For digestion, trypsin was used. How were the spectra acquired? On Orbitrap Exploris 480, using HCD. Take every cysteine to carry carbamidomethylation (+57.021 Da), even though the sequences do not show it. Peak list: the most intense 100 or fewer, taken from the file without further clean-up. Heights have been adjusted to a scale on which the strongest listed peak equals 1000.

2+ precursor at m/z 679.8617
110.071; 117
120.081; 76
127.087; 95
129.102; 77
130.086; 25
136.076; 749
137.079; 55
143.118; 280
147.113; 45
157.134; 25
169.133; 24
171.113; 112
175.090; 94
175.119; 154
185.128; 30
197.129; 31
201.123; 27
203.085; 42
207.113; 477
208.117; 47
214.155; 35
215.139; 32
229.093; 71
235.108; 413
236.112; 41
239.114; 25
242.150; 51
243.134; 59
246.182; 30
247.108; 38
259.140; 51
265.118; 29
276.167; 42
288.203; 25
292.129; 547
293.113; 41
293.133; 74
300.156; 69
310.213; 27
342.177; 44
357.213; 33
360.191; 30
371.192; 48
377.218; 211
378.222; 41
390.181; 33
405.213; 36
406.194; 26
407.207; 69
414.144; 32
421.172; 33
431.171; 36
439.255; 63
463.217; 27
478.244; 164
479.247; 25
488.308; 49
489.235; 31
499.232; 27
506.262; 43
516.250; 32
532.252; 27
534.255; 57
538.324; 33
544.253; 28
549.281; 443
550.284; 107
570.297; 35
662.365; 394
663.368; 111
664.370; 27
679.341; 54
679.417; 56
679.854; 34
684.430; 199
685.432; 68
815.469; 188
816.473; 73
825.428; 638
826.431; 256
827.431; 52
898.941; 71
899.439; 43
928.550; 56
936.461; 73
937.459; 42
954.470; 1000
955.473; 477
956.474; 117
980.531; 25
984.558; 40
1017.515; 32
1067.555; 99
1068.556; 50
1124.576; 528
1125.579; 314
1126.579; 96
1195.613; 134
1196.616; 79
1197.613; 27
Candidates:
  AMNNIMPVLEVK | 90%
Modified residues: none
Formula: C59H103N15O17S2
Monoisotopic mass: 1357.7098 Da
Precursor mass error: -0.7 ppm
Share of listed intensity explained: 9%
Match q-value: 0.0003
Observed mass: 1357.709 Da
Stretches of unproven order: A1-M2, P7-V8, L9-E10
Assigned peaks:
y1 147.113
y2 246.182
y4 488.308
y6 684.430
y7 815.469
y8 928.550
b2 203.085
b4 431.171
b5 544.253
y1-H2O 129.102
y1-NH3 130.086
y3-H2O 357.213
b4-NH3 414.144
a2 175.090
y6 isotope 685.432
y7 isotope 816.473
Probable co-eluting peptide: YAGIEYIAAMTR/2 at m/z 679.84, with y1 175.119, b2 235.108, y2 276.167, b3 292.129, b4 405.213, y3 407.207, y4 478.244, b5 534.255, y5 549.281, y6 662.365, y7 825.428, y8 954.470, y9 1067.555, y10 1124.576, y11 1195.613